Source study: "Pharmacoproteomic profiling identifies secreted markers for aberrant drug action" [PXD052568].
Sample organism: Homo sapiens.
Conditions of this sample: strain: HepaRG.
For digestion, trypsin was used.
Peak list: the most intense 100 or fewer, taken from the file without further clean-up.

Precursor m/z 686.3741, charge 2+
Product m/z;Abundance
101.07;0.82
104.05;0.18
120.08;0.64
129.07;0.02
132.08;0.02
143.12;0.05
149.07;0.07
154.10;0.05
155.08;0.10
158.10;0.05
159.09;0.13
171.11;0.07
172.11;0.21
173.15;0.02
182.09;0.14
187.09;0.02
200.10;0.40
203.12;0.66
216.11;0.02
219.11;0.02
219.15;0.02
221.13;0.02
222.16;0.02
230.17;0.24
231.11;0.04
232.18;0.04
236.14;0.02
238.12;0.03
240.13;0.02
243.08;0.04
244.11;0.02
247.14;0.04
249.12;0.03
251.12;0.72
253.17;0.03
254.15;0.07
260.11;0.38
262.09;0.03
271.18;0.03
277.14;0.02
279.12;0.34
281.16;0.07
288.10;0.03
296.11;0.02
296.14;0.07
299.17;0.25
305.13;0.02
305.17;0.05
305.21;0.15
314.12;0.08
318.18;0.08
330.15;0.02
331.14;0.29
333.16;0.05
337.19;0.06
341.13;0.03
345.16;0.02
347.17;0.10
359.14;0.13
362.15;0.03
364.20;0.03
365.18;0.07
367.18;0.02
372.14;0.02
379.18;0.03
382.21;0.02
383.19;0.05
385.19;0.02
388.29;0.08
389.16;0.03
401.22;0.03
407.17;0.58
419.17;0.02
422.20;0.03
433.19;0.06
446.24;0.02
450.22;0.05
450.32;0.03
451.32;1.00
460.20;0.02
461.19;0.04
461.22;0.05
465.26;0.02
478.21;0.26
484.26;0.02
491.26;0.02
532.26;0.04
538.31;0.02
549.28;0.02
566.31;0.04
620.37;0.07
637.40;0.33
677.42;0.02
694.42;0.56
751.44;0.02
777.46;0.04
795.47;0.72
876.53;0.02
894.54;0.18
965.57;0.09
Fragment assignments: 451.32 [y(1)] | 637.40 [y(2)] | 694.42 [y(3)] | 795.47 [y(4)] | 894.54 [y(5)] | 965.57 [y(6)] | 279.12 [b(2)] | 407.17 [b(3)] | 478.21 [b(4)] | 620.37 [y(2)-NH3] | 777.46 [y(4)-H2O] | 876.53 [y(5)-H2O] | 538.31 [y(7)-H2O++] | 389.16 [b(3)-H2O] | 460.20 [b(4)-H2O] | 461.19 [b(4)-NH3] | 251.12 [a(2)] | 379.18 [a(3)] | 450.22 [a(4)] | 143.12 [internal-AV-CO] | 171.11 [internal-AV] | 172.11 [internal-QA-CO] | 200.10 [internal-QA] | 216.11 [internal-GW-CO] | 244.11 [internal-GW] | 260.11 [internal-MQ] | 299.17 [internal-QAV] | 331.14 [internal-MQA] | 345.16 [internal-TGW] | 101.07 [immonium Q] | 104.05 [immonium M] | 120.08 [immonium F] | 159.09 [immonium W] | 305.21 [whole tag]
Top hit: FMQAVTGWK[+304.2071] - 0.99
Modified residues: a TMTpro tag on K9; Intensity explained: 72%; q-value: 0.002; Protein: Angiotensinogen (AGT, P01019); Taxon: Homo sapiens